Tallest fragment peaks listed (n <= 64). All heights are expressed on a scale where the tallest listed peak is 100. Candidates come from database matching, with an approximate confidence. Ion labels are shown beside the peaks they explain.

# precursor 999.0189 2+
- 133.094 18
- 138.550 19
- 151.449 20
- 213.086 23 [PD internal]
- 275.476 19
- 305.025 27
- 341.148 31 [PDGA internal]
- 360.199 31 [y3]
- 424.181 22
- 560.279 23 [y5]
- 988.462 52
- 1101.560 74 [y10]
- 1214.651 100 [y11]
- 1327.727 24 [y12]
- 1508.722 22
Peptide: DLPDGATIILTNNVAEQGR
Probability correct: 90%
Calculated monoisotopic mass: 1996.0225 Da; Mass error: +0.4 ppm

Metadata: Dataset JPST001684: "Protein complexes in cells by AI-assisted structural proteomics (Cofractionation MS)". The sample derives from Bacillus subtilis subsp. subtilis str. 168. Conditions of this sample: strain: 168. Digestion was done with trypsin. The spectra were recorded on Q Exactive.